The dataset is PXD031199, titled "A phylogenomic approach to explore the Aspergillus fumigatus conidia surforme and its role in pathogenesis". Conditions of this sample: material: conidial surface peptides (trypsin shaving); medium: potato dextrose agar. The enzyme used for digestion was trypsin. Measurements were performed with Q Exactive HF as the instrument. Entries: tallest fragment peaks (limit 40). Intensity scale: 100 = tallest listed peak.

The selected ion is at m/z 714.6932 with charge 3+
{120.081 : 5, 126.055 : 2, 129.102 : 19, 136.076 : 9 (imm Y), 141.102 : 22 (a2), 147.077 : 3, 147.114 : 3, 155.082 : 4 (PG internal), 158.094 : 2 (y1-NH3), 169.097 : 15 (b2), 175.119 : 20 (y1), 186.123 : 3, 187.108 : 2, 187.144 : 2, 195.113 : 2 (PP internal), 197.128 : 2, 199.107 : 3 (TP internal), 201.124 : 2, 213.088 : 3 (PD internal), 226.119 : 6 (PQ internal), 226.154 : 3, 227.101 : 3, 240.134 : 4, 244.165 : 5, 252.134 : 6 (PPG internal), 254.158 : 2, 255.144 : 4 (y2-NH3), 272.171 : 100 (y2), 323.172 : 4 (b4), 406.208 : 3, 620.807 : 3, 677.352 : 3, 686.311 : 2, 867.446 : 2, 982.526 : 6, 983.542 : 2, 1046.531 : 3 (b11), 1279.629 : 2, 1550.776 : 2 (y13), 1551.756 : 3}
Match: APPGPATPQQTHQLAYPDPR (90%)
Formula: C95H144N28O29; Theoretical neutral mass: 2141.0654 Da; Share of listed intensity explained: 70%; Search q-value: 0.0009; Order not shown by the fragments: A1-P2, P3-G4, P5-T7, P8-T11, H12-D18